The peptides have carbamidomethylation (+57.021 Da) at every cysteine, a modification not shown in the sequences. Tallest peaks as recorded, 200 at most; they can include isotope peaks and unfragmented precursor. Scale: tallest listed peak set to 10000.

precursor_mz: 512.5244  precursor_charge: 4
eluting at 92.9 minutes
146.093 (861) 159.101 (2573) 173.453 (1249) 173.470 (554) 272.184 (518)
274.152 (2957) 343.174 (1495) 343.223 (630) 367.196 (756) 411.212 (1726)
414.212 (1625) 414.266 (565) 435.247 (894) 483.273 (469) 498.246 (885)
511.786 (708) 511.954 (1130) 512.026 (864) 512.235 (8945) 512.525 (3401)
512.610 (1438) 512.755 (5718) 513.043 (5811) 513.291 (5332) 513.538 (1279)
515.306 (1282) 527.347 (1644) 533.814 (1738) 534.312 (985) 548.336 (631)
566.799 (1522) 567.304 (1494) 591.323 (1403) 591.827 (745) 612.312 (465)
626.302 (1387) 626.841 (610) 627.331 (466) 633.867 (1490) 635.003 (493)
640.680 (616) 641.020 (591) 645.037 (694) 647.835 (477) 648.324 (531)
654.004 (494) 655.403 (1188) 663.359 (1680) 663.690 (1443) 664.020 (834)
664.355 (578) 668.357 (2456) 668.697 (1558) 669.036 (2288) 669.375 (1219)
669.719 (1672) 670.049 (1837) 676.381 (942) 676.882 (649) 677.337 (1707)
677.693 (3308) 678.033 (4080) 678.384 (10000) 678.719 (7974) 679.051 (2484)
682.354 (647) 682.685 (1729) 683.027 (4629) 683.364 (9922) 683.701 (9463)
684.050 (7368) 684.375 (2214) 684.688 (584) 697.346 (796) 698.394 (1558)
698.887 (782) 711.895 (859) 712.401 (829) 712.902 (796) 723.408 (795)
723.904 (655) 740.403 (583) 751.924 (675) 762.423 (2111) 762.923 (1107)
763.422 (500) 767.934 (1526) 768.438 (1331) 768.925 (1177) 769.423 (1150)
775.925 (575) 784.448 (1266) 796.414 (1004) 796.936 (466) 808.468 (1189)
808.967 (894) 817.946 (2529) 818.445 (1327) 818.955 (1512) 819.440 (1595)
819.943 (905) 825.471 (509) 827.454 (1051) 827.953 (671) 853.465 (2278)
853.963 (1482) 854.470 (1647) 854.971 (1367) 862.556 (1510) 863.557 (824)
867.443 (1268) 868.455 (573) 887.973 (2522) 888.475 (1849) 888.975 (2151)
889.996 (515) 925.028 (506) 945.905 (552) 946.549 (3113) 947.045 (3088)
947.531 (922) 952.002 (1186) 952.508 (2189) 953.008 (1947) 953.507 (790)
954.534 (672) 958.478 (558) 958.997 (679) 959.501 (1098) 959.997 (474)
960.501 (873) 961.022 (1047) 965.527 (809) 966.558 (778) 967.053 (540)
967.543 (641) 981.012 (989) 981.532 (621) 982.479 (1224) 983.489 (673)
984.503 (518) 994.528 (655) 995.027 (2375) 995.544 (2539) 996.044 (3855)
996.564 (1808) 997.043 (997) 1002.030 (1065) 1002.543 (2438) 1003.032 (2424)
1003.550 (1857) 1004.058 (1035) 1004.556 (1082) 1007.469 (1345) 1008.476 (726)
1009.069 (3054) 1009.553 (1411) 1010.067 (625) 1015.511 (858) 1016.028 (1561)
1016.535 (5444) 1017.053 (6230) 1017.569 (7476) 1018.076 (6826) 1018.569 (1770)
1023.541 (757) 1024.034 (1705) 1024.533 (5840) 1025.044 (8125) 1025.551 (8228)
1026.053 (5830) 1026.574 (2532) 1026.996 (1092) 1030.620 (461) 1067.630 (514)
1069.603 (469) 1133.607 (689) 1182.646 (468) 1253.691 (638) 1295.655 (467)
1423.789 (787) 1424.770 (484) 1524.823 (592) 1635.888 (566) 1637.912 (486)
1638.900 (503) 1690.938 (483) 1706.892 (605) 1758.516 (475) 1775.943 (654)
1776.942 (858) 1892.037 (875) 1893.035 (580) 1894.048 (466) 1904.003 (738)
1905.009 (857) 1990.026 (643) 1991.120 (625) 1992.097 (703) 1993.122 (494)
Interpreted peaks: 343.17 z3, 414.21 z4, 825.47 z8, 533.81 z10 2+, 591.32 z11 2+, 626.84 z12 2+, 711.90 z14 2+, 775.93 z15 2+, 819.44 z16 2+, 887.97 z17 2+, 952.00 z18 2+, 635.00 z18 3+, 654.00 z19 3+, 146.09 c2, 274.15 c3, 411.21 c4, 498.25 c5, 626.30 c6, 697.35 c7, 796.41 c8, 867.44 c9, 982.48 c10, 612.31 c12 2+, 647.84 c13 2+, 817.95 c16 2+, 853.47 c17 2+, 959.50 c19 2+, 954.53 z9+H, 1067.63 z10+H, 1182.65 z11+H, 1253.69 z12+H, 1423.79 z14+H, 1775.94 z17+H, 1904.00 z18+H, 512.53 precursor 4+, 683.03 precursor 3+, 1024.03 precursor 2+, 534.31 z10 2+ isotope, 591.83 z11 2+ isotope, 683.36 precursor 3+ isotope, 683.70 precursor 3+ 2nd isotope, 712.40 z14 2+ isotope, 712.90 z14 2+ 2nd isotope, 818.45 c16 2+ isotope, 819.94 z16 2+ isotope, 853.96 c17 2+ isotope, 854.47 c17 2+ 2nd isotope, 854.97 c17 2+ 3rd isotope, 888.48 z17 2+ isotope, 888.98 z17 2+ 2nd isotope, 952.51 z18 2+ isotope, 953.01 z18 2+ 2nd isotope, 953.51 z18 2+ 3rd isotope, 960.00 c19 2+ isotope, 960.50 c19 2+ 2nd isotope, 983.49 c10 isotope, 1776.94 z17+H isotope, 1905.01 z18+H isotope
Top hit: AGQHSQAVADLQAALRADPK 99%
Modifications: none; Precursor error: +3.8 ppm; Intensity explained: 26%; Source protein: Superkiller complex protein 3 (Skic3, F8VPK0); Residues: 577-596; Protein's organism: Mus musculus; Neutral mass: 2046.068 Da; Order not fixed by the main ion series: L11-Q12, A14-R16, D18-P19

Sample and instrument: Material from Mus musculus was analysed. Cross-linking mass spectrometry with the MS-cleavable cross-linker DSSO was used to map protein-protein interactions and complex architecture in synaptosome and microsome fractions from mouse hippocampus and cerebellum. Each preparation was fractionated by strong cation exchange and the later, higher-charged fractions were analysed by LC-MS. Sample details: run type: fraction series; strain: C57BL/6; material: cerebellum; extract: synaptosome fraction; treatment: DSSO cross-linking; fraction: SCX fraction 19. Digestion protease: trypsin. Data were collected with ETD fragmentation on LTQ Orbitrap Elite.